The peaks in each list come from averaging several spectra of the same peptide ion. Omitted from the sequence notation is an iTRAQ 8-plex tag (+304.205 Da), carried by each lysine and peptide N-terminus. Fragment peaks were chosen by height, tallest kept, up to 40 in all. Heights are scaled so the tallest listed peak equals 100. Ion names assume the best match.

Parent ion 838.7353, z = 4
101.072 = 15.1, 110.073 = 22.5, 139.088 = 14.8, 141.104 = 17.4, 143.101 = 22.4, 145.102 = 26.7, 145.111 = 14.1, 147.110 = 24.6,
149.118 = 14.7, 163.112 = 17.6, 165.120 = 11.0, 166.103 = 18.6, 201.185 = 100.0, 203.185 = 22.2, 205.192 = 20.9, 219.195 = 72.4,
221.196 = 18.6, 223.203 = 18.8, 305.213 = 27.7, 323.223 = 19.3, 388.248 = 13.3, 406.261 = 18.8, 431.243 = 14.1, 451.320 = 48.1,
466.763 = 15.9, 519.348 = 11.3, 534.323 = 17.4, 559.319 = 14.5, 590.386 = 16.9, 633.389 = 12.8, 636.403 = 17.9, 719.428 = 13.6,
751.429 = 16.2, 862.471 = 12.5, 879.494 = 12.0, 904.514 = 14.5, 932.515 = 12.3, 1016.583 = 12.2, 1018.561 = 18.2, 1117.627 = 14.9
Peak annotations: 451.320 (y1); 305.213 (cleaved tag); 406.261 (b1); 534.323 (b2); 101.072 (imm Q); 904.514 (a6); 633.389 (b3); 932.515 (b6)
Best match: TQVNNAVSVDEKDIEAFKK (highly likely)
Modified residues: only the fixed ones
Elemental formula: C120[13C]28H247N37[15N]4O45
Calculated monoisotopic mass: 3350.9121 Da
Bond coverage: 5 of 18
Protein: PTS system mannose-specific EIIAB component (manX, P69797)
Residues whose order the peaks leave open: N4-A6, V7-K18

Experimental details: The sample is from Escherichia coli. The spectra were recorded with HCD fragmentation.